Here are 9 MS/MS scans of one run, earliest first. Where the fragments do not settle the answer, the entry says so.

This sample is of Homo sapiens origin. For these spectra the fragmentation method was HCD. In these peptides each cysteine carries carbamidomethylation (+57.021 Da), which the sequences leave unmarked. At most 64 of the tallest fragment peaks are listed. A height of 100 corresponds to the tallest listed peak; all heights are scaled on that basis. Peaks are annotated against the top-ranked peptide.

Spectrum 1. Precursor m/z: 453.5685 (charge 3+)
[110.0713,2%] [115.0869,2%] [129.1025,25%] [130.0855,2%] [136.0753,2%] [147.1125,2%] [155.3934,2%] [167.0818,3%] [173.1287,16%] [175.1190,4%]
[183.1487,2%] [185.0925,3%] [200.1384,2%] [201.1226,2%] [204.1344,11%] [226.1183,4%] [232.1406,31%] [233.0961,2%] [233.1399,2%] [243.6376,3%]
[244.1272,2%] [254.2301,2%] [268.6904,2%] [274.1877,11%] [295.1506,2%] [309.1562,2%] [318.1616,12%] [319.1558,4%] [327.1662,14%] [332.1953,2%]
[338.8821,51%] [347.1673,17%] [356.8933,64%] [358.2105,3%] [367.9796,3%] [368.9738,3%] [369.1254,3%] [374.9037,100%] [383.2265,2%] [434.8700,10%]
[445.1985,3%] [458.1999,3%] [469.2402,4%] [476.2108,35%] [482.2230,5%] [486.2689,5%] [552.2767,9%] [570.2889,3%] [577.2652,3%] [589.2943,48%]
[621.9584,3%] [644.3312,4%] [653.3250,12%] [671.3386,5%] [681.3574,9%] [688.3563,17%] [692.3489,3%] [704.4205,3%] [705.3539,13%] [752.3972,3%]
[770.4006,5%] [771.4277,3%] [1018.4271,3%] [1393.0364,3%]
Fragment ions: 175.12: y1 +R; 232.14: y2 +G; 347.17: y3 +N[+0.9840]; 476.21: y4 +E; 589.29: y5 +I; 295.15: y5++; 688.36: y6 +V; 244.13: b2 +KD; 469.24: b4 +PQ; 570.29: b5 +T; 671.34: b6 +T; 770.40: b7 +V; 458.20: y4-H2O; 226.12: b2-H2O; 552.28: b5-H2O; 653.33: b6-H2O; 327.17: b6-H2O++; 752.40: b7-H2O
Best match: KDPQTTVIEN[+0.9840]GR
Match confidence: 0.99
Mods: deamidation on N10

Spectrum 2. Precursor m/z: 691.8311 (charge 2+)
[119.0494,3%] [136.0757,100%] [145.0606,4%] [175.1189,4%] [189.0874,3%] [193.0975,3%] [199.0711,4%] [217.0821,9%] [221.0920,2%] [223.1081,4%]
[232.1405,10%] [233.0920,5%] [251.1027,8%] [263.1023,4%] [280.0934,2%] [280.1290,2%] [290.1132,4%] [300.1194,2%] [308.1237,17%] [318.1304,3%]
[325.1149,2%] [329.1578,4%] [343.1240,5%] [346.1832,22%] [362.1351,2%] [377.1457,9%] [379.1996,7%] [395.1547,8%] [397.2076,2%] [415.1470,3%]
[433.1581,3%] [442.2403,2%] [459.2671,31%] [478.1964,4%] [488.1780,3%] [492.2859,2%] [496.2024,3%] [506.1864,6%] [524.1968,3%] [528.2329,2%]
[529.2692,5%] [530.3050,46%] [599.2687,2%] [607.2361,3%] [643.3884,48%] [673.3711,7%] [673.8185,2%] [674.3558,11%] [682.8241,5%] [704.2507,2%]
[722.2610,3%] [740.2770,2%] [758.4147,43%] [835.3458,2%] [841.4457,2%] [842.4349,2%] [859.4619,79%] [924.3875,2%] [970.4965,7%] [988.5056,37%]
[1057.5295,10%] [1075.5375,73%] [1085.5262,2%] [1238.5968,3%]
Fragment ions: 175.12: y1 +R; 232.14: y2 +G; 346.18: y3 +N; 459.27: y4 +L; 530.31: y5 +A; 643.39: y6 +L; 758.41: y7 +D; 859.46: y8 +T; 988.51: y9 +E; 1075.54: y10 +S; 1238.60: y11 +Y; 145.06: b2 +SG; 308.12: b3 +Y; 395.15: b4 +S; 524.20: b5 +E; 740.28: b7 +TD; 924.39: b9 +LA; 329.16: y3-NH3; 442.24: y4-NH3; 841.45: y8-H2O; 842.43: y8-NH3; 970.50: y9-H2O; 1057.53: y10-H2O; 529.27: y10-H2O++; 290.11: b3-H2O; 377.15: b4-H2O; 506.19: b5-H2O; 607.24: b6-H2O; 722.26: b7-H2O; 835.35: b8-H2O; 280.13: a3; 496.20: a5; 682.82: p-H2O++; 189.09: int. SE-CO; 193.10: int. GY-CO; 199.07: int. SE-H2O; 217.08: int. SE; 221.09: int. GY; 223.11: int. YS-CO; 233.09: int. YS-H2O; 251.10: int. YS; 300.12: int. SET-H2O; 318.13: int. SET; 433.16: int. SETD; 136.08: imm Y
Best match: SGYSETDLALNGR
Match confidence: 0.99
Mods: none

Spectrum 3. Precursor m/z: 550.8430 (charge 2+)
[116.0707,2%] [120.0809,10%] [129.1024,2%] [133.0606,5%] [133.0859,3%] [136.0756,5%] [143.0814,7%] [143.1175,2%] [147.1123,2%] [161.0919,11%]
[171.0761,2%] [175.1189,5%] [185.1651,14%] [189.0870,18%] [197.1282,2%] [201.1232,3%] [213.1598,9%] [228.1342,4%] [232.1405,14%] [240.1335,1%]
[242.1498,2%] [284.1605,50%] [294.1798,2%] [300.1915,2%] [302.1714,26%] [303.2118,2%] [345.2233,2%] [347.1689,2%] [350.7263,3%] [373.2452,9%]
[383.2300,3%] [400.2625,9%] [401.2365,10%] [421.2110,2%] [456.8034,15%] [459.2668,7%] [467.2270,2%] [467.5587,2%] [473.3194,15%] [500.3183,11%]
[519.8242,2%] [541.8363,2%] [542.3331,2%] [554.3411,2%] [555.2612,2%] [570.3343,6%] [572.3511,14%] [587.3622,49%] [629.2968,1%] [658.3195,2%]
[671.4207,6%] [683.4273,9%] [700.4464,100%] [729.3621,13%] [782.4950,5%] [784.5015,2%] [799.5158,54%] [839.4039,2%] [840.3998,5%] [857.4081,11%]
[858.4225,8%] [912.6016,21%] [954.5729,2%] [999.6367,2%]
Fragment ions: 175.12: y1 +R; 232.14: y2 +G; 459.27: y4 +QV; 587.36: y5 +K; 700.45: y6 +L; 350.73: y6++; 799.52: y7 +V; 400.26: y7++; 912.60: y8 +L; 456.80: y8++; 189.09: b2 +ST; 302.17: b3 +L; 401.24: b4 +V; 570.33: y5-NH3; 782.50: y7-NH3; 171.08: b2-H2O; 284.16: b3-H2O; 383.23: b4-H2O; 161.09: a2; 373.25: a4; 541.84: p-H2O++; 542.33: p-NH3++; 185.17: int. LV-CO; 213.16: int. LV; 228.13: int. QV
Best match: STLVLKQVGR
Match confidence: 0.98
Mods: none

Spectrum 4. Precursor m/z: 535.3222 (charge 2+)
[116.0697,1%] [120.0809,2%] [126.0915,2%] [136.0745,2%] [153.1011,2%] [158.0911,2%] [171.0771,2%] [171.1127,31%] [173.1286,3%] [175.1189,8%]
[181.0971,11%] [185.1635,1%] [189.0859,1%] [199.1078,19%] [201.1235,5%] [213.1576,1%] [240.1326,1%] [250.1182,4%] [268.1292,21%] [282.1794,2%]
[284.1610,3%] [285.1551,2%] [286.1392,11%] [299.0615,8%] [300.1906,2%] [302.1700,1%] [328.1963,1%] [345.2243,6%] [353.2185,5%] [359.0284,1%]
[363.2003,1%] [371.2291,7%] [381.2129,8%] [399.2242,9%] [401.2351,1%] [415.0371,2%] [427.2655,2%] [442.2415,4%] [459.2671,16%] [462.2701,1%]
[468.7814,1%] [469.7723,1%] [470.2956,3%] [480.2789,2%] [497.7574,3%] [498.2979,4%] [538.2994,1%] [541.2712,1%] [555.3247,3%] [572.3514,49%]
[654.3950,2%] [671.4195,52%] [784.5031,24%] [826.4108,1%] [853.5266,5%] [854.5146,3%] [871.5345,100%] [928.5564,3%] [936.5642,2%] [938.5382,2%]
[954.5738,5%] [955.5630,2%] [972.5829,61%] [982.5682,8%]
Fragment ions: 175.12: y1 +R; 345.22: y3 +GI; 459.27: y4 +N; 572.35: y5 +L; 671.42: y6 +V; 784.50: y7 +L; 871.53: y8 +S; 972.58: y9 +T; 199.11: b2 +PT; 286.14: b3 +S; 399.22: b4 +L; 158.09: y1-NH3; 328.20: y3-NH3; 442.24: y4-NH3; 555.32: y5-NH3; 654.40: y6-NH3; 853.53: y8-H2O; 854.51: y8-NH3; 427.27: y8-H2O++; 954.57: y9-H2O; 955.56: y9-NH3; 181.10: b2-H2O; 268.13: b3-H2O; 381.21: b4-H2O; 480.28: b5-H2O; 171.11: a2; 371.23: a4; 171.08: int. TS-H2O; 173.13: int. SL-CO; 185.16: int. LV-CO; 189.09: int. TS; 201.12: int. SL; 213.16: int. LV; 282.18: int. SLV-H2O; 284.16: int. TSL-H2O; 285.16: int. LNG; 300.19: int. SLV; 302.17: int. TSL
Best match: PTSLVLNGIR
Match confidence: 0.99
Mods: none

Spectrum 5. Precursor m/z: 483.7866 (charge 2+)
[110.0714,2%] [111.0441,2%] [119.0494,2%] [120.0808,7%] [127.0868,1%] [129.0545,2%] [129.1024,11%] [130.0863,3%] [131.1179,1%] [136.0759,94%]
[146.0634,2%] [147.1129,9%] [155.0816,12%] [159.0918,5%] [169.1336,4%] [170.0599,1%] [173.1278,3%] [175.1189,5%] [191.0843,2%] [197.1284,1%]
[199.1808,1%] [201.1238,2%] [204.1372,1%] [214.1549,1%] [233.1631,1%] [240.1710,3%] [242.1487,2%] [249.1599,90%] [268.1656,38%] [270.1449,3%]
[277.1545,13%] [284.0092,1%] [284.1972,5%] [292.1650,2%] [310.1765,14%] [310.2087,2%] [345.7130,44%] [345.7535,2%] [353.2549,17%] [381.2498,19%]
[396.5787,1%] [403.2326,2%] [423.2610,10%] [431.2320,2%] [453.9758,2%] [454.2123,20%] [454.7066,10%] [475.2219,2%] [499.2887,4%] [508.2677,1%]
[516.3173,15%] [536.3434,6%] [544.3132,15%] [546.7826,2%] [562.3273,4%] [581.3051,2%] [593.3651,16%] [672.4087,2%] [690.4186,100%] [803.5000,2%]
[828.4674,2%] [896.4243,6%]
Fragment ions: 147.11: y1 +K; 310.18: y2 +Y; 423.26: y3 +L; 536.34: y4 +L; 593.37: y5 +G; 690.42: y6 +P; 345.71: y6++; 803.50: y7 +L; 277.15: b2 +YL; 431.23: b4 +PG; 544.31: b5 +L; 129.10: y1-H2O; 130.09: y1-NH3; 292.17: y2-H2O; 249.16: a2; 403.23: a4; 516.32: a5; 127.09: int. PG-CO; 155.08: int. PG; 268.17: int. LPG; 284.20: int. GLL; 381.25: int. LPGL; 136.08: imm Y
Best match: YLPGLLYK
Match confidence: 0.99
Mods: none

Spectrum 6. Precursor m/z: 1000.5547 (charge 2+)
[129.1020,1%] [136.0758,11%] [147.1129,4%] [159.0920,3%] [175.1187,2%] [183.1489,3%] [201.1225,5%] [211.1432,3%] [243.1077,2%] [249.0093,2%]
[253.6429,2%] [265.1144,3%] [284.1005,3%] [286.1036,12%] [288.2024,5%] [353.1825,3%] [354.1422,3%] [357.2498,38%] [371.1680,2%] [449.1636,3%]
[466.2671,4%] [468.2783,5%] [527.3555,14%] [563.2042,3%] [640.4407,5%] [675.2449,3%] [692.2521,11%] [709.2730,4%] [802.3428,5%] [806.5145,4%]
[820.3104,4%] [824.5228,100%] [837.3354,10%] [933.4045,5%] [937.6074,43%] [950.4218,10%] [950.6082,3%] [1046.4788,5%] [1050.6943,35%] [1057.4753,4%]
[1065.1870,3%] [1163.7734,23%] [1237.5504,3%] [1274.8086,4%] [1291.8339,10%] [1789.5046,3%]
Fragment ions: 147.11: y1 +K; 357.25: y3 +PL; 527.36: y5 +GL; 640.44: y6 +I; 824.52: y8 +PS; 937.61: y9 +I; 1050.69: y10 +I; 1163.77: y11 +L; 1291.83: y12 +Q; 709.27: b6; 837.34: b7 +Q; 950.42: b8 +L; 129.10: y1-H2O; 806.51: y8-H2O; 1274.81: y12-NH3; 286.10: b3-H2O; 449.16: b4-H2O; 563.20: b5-H2O; 692.25: b6-NH3; 820.31: b7-NH3; 1046.48: b9-NH3; 183.15: int. IP-CO; 201.12: int. SI; 211.14: int. IP; 243.11: int. NQ; 371.17: int. NQQ; 468.28: int. PSIGL; 136.08: imm Y
Best match: DSTYNQQLIIPSIGLPLK
Match confidence: 0.99
Mods: none

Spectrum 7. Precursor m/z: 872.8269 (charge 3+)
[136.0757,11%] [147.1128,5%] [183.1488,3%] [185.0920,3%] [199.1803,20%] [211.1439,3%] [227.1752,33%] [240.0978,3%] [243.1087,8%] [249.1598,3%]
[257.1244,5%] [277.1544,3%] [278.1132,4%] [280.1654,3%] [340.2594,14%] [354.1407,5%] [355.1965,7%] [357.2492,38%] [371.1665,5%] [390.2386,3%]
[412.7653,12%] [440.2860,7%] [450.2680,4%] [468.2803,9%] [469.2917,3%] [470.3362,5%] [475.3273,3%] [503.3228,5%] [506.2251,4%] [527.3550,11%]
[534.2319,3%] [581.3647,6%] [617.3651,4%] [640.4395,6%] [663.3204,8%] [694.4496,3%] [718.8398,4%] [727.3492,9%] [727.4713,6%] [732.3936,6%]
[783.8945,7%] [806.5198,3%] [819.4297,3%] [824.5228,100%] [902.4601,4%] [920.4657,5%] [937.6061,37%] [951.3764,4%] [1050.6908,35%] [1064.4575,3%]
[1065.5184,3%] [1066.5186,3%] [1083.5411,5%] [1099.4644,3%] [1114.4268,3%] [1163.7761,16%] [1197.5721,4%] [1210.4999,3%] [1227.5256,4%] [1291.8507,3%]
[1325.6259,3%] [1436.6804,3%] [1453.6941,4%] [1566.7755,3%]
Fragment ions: 147.11: y1 +K; 357.25: y3 +PL; 470.34: y4 +L; 527.36: y5 +G; 640.44: y6 +I; 727.47: y7 +S; 824.52: y8 +P; 412.77: y8++; 937.61: y9 +I; 1050.69: y10 +I; 1163.78: y11 +L; 227.18: b2 +LL; 340.26: b3 +L; 503.32: b4 +Y; 617.37: b5 +N; 732.39: b6 +D; 819.43: b7 +S; 920.47: b8 +T; 1083.54: b9 +Y; 1197.57: b10 +N; 1325.63: b11 +Q; 1453.69: b12 +Q; 1566.78: b13 +L; 806.52: y8-H2O; 902.46: b8-H2O; 1065.52: b9-H2O; 1066.52: b9-NH3; 1436.68: b12-NH3; 199.18: a2; 475.33: a4; 183.15: int. IP-CO; 185.09: int. PS; 211.14: int. IP; 243.11: int. NQ; 249.16: int. LY-CO; 257.12: int. QQ; 277.15: int. LY; 278.11: int. YN; 355.20: int. PSIG; 371.17: int. NQQ; 390.24: int. LLY; 468.28: int. PSIGL; 506.23: int. LYND; 534.23: int. YNQQ; 136.08: imm Y
Best match: LLLYNDSTYNQQLIIPSIGLPLK
Match confidence: 0.99
Mods: none

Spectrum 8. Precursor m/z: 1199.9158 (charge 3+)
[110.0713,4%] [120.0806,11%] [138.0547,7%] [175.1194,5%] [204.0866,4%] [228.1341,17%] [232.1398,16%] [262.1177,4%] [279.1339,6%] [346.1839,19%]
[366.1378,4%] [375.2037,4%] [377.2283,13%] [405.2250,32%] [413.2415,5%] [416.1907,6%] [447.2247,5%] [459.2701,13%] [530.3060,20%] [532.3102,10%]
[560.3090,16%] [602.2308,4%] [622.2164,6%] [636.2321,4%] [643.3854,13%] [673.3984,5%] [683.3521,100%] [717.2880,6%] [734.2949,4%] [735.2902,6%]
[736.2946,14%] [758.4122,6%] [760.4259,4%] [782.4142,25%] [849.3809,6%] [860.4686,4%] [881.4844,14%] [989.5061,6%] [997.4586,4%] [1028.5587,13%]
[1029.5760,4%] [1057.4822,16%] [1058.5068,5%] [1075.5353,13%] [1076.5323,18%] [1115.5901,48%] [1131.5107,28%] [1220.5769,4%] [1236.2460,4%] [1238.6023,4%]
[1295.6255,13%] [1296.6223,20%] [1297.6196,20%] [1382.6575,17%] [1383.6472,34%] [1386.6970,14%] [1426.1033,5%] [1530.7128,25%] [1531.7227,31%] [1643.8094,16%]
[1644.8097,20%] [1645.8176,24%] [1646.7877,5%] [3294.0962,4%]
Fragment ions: 279.13: y2 +PY; 416.19: y3 +H; 683.35: y6 +PGI; 782.41: y7 +V; 881.48: y8 +V; 1028.56: y9 +F; 1115.59: y10 +S; 413.24: b4; 560.31: b5 +F; 673.40: b6 +I; 760.43: b7 +S; 1058.51: y21-H2O++; 532.31: a5; 405.23: int. PGIH; 447.22: int. GIEF; 110.07: imm H; 120.08: imm F
Best match: LGIEFISEDTMLNGPSGSTDFGNVSFVVPGIHPY isolated at M+1
Match confidence: 0.75
Competing matches: LGIEFISEDTMLNGPSGSTDFGN[+0.9840]VSFVVPGIHPY, 0.10

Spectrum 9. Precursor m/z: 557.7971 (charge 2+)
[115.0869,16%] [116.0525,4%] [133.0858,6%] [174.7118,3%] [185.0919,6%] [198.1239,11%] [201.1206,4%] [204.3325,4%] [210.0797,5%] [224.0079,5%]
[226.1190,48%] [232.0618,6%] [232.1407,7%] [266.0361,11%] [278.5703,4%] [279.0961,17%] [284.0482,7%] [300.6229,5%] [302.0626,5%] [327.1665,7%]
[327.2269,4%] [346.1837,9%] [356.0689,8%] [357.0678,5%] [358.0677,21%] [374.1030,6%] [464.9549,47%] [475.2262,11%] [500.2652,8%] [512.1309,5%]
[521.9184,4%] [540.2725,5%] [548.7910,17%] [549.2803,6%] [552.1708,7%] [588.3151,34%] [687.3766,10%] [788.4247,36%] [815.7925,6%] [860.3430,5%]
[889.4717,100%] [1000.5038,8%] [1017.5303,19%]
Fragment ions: 232.14: y2 +GR; 346.18: y3 +N; 475.23: y4 +E; 588.32: y5 +I; 687.38: y6 +V; 788.42: y7 +T; 889.47: y8 +T; 1017.53: y9 +Q; 226.12: b2 +PQ; 327.17: b3 +T; 1000.50: y9-NH3; 500.27: y9-H2O++; 198.12: a2; 548.79: p-H2O++; 549.28: p-NH3++
Best match: PQTTVIENGR
Match confidence: 0.99
Mods: none